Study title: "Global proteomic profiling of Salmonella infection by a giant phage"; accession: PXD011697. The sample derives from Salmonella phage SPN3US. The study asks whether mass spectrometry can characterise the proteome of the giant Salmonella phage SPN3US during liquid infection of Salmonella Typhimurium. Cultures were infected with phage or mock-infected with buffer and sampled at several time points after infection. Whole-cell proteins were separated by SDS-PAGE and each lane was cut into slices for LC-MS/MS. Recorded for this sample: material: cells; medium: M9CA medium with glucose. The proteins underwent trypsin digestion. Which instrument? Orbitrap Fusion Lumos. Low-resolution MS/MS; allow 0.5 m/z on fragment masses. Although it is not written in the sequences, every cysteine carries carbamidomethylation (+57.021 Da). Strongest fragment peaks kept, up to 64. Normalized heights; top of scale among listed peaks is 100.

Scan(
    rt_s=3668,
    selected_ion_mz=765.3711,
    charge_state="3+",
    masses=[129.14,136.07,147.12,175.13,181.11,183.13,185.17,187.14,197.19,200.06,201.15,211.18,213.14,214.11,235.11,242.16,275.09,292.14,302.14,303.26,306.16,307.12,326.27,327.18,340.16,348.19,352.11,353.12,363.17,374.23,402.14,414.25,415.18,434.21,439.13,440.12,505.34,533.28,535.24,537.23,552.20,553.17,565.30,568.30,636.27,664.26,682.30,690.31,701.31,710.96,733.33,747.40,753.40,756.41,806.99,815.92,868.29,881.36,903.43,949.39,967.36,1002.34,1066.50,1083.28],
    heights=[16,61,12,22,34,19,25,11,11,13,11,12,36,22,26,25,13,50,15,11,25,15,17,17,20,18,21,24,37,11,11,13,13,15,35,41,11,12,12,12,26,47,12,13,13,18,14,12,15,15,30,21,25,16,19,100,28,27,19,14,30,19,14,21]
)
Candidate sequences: {"YQAAVMPLED[Dehydrated]GAVVDANGHAQR": "65%", "YQAAVMPLE[Dehydrated]DGAVVDANGHAQR": "20%"}
The doubt is over which residue is modified.
Protein match: Uncharacterized protein (SPN3US_0022, G5DEB5); Location: 210-231; Observed mass: 2293.091 Da
Peak annotations for the leading candidate: 815.92 [y16++], 136.07 [imm. Y], 292.14 [b2], 363.17 [b3], 733.33 [a7], 967.36 [y9], 868.29 [y8], 881.36 [y17++], 753.40 [y7], 175.13 [y1], 1002.34 [y20++], 806.99 [b16++ or y16-H2O++], 710.96 [y14++], 434.21 [b4], 1066.50 [y10], 682.30 [y6], 275.09 [b2-NH3], 568.30 [y5], 533.28 [b5], 374.23 [y3]